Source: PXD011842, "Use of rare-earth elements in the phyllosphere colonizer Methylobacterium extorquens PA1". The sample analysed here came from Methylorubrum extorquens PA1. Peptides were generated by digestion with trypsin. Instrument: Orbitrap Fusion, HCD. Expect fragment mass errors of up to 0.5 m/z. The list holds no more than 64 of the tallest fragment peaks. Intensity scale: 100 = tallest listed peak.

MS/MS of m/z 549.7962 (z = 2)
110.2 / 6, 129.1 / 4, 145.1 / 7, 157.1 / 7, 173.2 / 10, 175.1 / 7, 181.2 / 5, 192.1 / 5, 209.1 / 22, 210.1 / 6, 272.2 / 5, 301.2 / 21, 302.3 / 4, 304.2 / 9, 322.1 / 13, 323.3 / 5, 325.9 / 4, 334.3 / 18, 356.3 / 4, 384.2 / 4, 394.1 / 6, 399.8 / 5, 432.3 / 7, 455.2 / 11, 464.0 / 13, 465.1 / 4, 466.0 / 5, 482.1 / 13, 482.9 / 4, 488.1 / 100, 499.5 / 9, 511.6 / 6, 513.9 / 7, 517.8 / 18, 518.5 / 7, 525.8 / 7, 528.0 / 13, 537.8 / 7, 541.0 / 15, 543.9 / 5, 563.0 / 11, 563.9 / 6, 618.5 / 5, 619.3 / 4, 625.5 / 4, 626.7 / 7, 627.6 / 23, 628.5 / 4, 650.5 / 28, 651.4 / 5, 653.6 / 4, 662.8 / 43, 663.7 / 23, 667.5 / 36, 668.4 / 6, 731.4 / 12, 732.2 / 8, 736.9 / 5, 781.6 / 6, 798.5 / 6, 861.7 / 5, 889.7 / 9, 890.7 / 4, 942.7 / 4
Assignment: TAQMPAARPR (prob. 99%)
Elemental formula: C45H79N17O13S
Theoretical neutral mass: 1097.5764 Da
Precursor error: +1.3 ppm
Intensity explained: 30%
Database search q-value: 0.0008
Measured neutral mass: 1097.578 Da
Order not shown by the fragments: T1-A2, P5-R8
Fragment ions: y1 = 175.1, y2 = 272.2, y6 = 667.5, y6²⁺ = 334.3, y7 = 798.5, y7²⁺ = 399.8, y8²⁺ = 464.0, b2 = 173.2, b3 = 301.2, b4 = 432.3, y1-H2O = 157.1, y6-NH3 = 650.5, y7-NH3 = 781.6, a2 = 145.1, y4 or y9²⁺ = 499.5, parent-H2O²⁺ = 541.0, y6-NH3 M+1 = 651.4, y6 M+1 = 668.4